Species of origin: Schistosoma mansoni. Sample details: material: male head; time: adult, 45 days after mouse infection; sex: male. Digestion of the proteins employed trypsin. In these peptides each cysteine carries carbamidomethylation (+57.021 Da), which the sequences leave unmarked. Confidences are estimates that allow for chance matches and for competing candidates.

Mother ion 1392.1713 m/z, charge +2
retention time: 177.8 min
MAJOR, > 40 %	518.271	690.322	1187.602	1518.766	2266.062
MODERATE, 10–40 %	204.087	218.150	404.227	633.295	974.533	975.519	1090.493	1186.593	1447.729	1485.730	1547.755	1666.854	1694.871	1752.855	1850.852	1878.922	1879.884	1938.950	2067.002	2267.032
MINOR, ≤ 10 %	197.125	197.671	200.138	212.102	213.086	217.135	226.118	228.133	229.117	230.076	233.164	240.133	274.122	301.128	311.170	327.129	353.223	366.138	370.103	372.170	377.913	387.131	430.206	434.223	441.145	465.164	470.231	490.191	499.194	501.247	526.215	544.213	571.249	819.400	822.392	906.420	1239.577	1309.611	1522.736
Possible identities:
1. AGPFGQLFRPDNFVFGQSGAGN(+0.98)NWAK (confidence 90%)
Molecular formula: C128H179N35O36
Precursor mass error: +1.0 ppm
Matched intensity: 38%
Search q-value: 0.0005
Fragment matches: 218.15 -> y(2) +AK, 404.23 -> y(3) +W, 518.27 -> y(4) +N, 633.30 -> y(5) +N(+0.98), 690.32 -> y(6) +G, 1090.49 -> y(11), 226.12 -> b(3) +AGP, 430.21 -> b(5) +FG, 974.53 -> b(9), 1186.59 -> b(11) +PD, 1447.73 -> b(13) +NF, 1878.92 -> b(17), 2266.06 -> b(22), 200.14 -> y(2)-H2O, 501.25 -> y(4)-NH3, 327.13 -> int PDN